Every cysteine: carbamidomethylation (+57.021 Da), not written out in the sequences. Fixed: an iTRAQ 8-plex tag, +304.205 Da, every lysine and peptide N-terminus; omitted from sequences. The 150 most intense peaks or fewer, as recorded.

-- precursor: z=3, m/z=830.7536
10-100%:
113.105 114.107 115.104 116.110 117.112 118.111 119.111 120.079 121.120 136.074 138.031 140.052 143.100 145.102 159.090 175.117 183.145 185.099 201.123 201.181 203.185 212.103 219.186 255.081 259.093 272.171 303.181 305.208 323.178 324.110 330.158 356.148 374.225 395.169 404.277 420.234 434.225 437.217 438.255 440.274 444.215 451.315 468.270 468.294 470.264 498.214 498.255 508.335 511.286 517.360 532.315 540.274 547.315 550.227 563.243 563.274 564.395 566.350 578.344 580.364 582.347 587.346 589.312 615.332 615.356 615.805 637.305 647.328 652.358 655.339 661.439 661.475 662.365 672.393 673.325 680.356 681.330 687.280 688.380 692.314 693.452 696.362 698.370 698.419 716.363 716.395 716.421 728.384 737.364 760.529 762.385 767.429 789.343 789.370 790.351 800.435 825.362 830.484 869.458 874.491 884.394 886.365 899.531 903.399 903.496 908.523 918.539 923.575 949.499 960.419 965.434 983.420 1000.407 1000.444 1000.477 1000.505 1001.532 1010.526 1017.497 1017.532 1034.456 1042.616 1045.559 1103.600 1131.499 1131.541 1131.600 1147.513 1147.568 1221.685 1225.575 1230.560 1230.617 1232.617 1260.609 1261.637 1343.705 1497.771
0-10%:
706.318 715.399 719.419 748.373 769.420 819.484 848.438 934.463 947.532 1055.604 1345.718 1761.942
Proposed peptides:
#1 YFTWDNVLFPNPEEMQR 90%
Precursor error: +15.9 ppm
Matched intensity: 34%
Bond coverage: 14 of 16
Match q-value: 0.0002
Residues whose order the peaks leave open: W4-D5
Ions assigned: 113.105 tag reporter | 114.107 tag reporter | 115.104 tag reporter | 116.110 tag reporter | 117.112 tag reporter | 118.111 tag reporter | 119.111 tag reporter | 121.120 tag reporter | 136.074 immonium Y | 159.090 immonium W | 175.117 y1 | 303.181 y2 | 356.148 PEE internal | 434.225 y3 | 440.274 a1 | 468.270 b1 | 550.227 FTWD internal | 587.346 a2 | 615.356 b2 | 692.314 y5 | 698.370 b3-H2O | 716.395 b3 | 737.364 y12++ | 789.343 y6 | 790.351 y6 isotope | 886.365 y7-NH3 | 903.399 y7 | 983.420 y8-NH3 | 1000.444 y8 | 1017.497 b5 | 1131.541 b6 | 1147.513 y9 | 1230.617 b7 | 1260.609 y10 | 1343.705 b8

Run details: The sample was obtained from Arachis hypogaea. The proteins had been digested by trypsin. Run on TripleTOF 5600.